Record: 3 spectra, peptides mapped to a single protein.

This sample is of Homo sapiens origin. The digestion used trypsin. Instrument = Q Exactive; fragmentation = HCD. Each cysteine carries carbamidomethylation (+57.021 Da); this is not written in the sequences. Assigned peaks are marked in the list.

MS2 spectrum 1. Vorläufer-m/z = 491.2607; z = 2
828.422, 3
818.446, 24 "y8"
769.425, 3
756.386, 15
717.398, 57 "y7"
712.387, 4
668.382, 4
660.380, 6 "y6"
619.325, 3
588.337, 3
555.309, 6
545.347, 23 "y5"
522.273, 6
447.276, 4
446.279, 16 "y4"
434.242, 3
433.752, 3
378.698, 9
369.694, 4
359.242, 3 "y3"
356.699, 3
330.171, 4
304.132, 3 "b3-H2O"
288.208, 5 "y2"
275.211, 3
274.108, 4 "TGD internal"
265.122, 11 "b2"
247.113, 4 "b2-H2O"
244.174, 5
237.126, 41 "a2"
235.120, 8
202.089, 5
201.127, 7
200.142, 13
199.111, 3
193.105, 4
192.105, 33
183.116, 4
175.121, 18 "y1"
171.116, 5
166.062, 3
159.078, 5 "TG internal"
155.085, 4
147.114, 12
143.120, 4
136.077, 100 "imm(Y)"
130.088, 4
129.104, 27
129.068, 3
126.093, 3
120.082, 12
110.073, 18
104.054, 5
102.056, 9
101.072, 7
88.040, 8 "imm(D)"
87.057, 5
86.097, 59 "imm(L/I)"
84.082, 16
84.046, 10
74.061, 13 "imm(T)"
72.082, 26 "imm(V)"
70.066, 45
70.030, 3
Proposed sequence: YTGDVSALR
Chance of being right: 0.99
Also possible: nothing close

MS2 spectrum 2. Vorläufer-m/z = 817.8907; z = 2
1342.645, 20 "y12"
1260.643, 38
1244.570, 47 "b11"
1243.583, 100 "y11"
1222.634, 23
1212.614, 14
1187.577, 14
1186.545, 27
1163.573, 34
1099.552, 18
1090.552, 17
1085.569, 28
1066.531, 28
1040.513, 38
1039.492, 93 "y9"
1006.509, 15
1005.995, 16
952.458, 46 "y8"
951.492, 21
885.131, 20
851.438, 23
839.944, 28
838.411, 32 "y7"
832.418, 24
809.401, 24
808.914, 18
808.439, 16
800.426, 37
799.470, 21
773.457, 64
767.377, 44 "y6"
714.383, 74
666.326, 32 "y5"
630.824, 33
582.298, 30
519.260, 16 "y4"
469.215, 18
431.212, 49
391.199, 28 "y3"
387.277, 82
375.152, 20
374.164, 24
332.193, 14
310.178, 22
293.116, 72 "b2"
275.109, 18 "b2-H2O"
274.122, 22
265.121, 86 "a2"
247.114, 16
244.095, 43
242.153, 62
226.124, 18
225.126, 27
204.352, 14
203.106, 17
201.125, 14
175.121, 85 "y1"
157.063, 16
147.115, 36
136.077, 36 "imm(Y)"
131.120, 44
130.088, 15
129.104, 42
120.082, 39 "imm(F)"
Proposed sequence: EYVGFSNATFQSER
Chance of being right: 0.99
Also possible: nothing close

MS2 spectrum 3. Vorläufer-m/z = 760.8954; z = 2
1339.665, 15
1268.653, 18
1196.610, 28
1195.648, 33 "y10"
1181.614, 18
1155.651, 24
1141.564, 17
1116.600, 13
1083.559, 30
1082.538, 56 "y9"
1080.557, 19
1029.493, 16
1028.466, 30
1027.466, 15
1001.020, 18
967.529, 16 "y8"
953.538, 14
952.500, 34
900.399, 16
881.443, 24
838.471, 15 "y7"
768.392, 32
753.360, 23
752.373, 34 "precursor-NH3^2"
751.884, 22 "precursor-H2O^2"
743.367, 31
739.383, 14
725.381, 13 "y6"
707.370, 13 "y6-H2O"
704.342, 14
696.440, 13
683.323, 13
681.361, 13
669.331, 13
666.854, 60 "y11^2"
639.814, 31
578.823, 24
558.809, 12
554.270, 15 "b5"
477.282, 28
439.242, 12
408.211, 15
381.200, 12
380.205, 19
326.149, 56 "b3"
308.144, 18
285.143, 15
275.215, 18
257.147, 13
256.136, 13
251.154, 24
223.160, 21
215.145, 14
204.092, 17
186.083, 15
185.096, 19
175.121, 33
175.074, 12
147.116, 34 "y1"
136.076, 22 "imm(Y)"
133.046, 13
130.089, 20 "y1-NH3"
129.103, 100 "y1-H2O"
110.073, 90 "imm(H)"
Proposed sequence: TSHIDELYESAKK
Chance of being right: 0.99
Also possible: nothing close

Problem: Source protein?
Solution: Glutaminase kidney isoform, mitochondrial (GLS, O94925).

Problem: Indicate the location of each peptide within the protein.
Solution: TSHIDELYESAKK (228-240), EYVGFSNATFQSER (369-382), YTGDVSALR (562-570).

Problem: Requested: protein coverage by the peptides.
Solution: They cover 5% of the protein, 36 of its 669 residues.